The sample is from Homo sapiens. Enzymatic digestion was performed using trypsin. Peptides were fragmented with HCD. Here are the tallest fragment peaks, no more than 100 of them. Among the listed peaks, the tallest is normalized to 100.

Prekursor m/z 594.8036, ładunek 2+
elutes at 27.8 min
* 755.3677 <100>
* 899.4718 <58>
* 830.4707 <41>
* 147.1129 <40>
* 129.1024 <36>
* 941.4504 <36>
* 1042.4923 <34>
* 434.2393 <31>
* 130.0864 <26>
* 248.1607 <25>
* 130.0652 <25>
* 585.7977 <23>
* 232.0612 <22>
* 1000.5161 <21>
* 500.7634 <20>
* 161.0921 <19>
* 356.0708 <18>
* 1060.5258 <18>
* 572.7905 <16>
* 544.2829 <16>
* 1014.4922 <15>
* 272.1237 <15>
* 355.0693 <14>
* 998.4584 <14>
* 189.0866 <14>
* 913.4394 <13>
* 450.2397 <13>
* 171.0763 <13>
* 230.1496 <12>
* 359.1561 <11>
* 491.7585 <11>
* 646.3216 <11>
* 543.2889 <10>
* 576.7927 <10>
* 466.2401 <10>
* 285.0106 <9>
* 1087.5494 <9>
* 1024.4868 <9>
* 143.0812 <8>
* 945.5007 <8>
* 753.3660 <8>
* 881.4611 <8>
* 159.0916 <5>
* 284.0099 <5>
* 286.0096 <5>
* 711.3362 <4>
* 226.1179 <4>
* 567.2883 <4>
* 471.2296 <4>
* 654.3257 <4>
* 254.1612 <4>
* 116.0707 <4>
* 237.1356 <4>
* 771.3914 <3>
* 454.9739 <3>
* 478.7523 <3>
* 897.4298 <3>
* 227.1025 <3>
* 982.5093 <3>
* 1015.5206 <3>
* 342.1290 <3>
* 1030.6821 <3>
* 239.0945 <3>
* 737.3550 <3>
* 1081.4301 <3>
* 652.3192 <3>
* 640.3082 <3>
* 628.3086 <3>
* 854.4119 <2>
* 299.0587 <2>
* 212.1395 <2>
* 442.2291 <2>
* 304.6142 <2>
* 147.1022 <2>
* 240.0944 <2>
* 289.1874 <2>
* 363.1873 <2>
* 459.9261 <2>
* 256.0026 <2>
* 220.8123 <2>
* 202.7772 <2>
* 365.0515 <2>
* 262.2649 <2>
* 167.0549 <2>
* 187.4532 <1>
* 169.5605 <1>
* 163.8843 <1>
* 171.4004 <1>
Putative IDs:
  TSTPRPDWTK | 99%
Molecular formula: C52H81N15O17 | Calculated monoisotopic mass: 1187.5935 Da | Explained intensity: 65% | Bond coverage: 7 of 9 | Taxon: Homo sapiens | Neutral mass: 1187.593 Da | Residues whose order the peaks leave open: P4-R5, P6-D7
Fragment annotation: [(129.1024, "y1-H2O+"), (130.0864, "y1-NH3+"), (147.1129, "y1+"), (159.0916, "immonium W"), (161.0921, "a2+"), (171.0763, "b2-H2O+"), (189.0866, "b2+"), (230.1496, "y2-H2O+"), (248.1607, "y2+"), (254.1612, "int. PR"), (272.1237, "b3-H2O+"), (434.2393, "y3+"), (450.2397, "y7++"), (466.2401, "int. PRPD"), (471.2296, "b8++"), (491.7585, "y8-H2O++"), (500.7634, "y8++"), (543.2889, "b5+"), (544.2829, "y9++"), (585.7977, "parent-H2O++"), (628.3086, "y5-H2O+"), (646.3216, "y5+"), (652.3192, "int. PRPDW"), (737.3550, "b7-H2O+"), (753.3660, "int. PRPDWT"), (755.3677, "b7+"), (881.4611, "y7-H2O+"), (899.4718, "y7+"), (941.4504, "b8+"), (982.5093, "y8-H2O+"), (1000.5161, "y8+"), (1024.4868, "b9-H2O+"), (1042.4923, "b9+"), (1087.5494, "y9+")]